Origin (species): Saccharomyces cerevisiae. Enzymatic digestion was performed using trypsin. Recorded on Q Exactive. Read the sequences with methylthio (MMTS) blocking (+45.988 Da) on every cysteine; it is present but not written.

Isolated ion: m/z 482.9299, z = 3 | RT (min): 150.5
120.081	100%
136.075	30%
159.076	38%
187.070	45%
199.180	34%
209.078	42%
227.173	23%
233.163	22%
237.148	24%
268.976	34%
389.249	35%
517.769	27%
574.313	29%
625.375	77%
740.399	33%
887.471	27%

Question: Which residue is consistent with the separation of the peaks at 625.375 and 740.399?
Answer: For a gap of 115.024, the match is aspartate (D), with residue mass 115.027.

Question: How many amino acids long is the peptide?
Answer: Number of residues: 12.

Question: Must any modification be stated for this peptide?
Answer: No, there is none to report.

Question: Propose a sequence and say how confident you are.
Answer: DALLFFDHVITR
How sure: very high

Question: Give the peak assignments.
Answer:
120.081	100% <immonium F>
136.075	30% <n/a>
159.076	38% <a2>
187.070	45% <b2>
199.180	34% <int(LL-CO)>
209.078	42% <n/a>
227.173	23% <int(LL)>
233.163	22% <n/a>
237.148	24% <n/a>
268.976	34% <n/a>
389.249	35% <y3>
517.769	27% <y8++>
574.313	29% <y9++>
625.375	77% <y5>
740.399	33% <y6>
887.471	27% <y7>

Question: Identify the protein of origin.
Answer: Adenylate cyclase (CYR1, P08678), residues 1964 to 1975.